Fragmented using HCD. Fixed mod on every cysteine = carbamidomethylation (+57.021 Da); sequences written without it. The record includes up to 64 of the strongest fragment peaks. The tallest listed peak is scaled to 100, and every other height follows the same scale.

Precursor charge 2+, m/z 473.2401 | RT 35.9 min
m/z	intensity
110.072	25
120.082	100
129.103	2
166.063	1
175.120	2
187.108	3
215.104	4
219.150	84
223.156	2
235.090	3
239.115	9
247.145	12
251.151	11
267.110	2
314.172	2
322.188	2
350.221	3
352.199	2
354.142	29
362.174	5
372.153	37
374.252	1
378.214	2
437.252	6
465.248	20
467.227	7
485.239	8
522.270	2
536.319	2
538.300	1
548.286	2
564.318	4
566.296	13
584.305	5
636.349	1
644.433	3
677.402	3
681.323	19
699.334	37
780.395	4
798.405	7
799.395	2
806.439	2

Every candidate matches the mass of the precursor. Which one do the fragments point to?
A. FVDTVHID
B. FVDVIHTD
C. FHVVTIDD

Answer: B

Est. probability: 0.99
Annotated peaks:
235.090 → y2
372.153 → y3
485.239 → y4
584.305 → y5
699.334 → y6
798.405 → y7
247.145 → b2
362.174 → b3
354.142 → y3-H2O
467.227 → y4-H2O
566.296 → y5-H2O
681.323 → y6-H2O
780.395 → y7-H2O
219.150 → a2
187.108 → internal-VD-CO
215.104 → internal-VD
223.156 → internal-IH-CO
239.115 → internal-HT
251.151 → internal-IH
314.172 → internal-VDV
350.221 → internal-VIH
352.199 → internal-IHT
465.248 → internal-DVIH
110.072 → immonium H
120.082 → immonium F